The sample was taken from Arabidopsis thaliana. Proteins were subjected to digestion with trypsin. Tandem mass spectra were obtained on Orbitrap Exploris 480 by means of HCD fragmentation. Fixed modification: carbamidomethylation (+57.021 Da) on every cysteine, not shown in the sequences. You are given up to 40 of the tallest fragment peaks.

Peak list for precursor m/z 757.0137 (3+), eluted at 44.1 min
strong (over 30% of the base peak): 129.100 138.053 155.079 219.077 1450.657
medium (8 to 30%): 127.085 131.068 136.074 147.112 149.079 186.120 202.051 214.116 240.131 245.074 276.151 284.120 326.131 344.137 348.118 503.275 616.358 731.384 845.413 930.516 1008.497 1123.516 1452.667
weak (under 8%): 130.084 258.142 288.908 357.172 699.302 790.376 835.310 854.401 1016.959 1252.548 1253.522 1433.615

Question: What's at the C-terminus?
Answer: Lysine, K.

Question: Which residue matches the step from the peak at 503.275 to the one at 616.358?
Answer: The residue matching the gap of 113.083 is leucine or isoleucine (L/I), residue mass 113.084.

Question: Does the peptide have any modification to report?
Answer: Yes. Modification list: oxidation on M2.

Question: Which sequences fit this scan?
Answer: AM(+15.99)EVDEKPTEDYNDIGGLEK, probability 0.99

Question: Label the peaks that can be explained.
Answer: y1 = 147.11, y2 = 276.15, y5 = 503.28, y6 = 616.36, y7 = 731.38, y8 = 845.41, y9 = 1008.50, y10 = 1123.52, y11 = 1252.55, y13 = 1450.66, y15²⁺ = 854.40, b2 = 219.08, b3 = 348.12, y1-H2O = 129.10, y1-NH3 = 130.08, y2-H2O = 258.14, y3-H2O²⁺ = 186.12, y13-NH3 = 1433.62, y18-H2O²⁺ = 1016.96, b2-CH4SO = 155.08, b3-CH4SO = 284.12, int(DE) = 245.07, int(GGLE) = 357.17, immonium Y = 136.07

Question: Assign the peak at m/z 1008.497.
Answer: That's y9 at m/z 1008.497, in other words the last 9 residues (YNDIGGLEK), charge 1+.